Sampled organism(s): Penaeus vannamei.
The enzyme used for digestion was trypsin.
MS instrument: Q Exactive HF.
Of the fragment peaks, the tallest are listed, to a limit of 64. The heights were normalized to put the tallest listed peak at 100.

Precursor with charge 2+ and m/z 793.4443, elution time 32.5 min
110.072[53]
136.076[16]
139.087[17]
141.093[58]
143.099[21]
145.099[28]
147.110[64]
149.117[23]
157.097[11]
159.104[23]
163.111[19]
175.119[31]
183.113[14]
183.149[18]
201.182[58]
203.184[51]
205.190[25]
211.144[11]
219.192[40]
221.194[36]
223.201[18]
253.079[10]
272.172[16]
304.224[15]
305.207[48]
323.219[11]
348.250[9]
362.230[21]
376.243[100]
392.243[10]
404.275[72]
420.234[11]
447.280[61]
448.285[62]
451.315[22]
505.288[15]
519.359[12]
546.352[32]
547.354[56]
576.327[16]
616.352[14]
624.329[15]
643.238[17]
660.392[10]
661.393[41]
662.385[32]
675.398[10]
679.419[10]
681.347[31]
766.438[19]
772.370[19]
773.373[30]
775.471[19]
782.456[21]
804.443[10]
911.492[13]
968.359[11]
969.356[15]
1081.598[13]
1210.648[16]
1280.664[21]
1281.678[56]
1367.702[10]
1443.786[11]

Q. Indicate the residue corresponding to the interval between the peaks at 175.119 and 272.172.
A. The two peaks differ by 97.053; this matches proline (P), residue mass 97.053.

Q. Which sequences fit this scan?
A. [+304.2054]-AEAVEGPSVAVPR - confident

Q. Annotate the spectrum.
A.
175.119 y(1)
272.172 y(2)
348.250 a(1)
376.243 b(1)
505.288 b(2)
576.327 b(3)
675.398 b(4)
782.456 y(8)
804.443 b(5)
911.492 y(9)
1081.598 y(11)
1210.648 y(12)

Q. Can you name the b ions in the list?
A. b1, b2, b3, b4 and b5.

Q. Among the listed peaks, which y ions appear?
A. y1, y2, y8, y9, y11 and y12.

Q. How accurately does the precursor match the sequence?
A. Calc. m/z 793.4462, error -2.4 ppm.

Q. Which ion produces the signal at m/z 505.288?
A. mz=505.288; ion=b(2); description=the first 2 residues (AE), charge 1+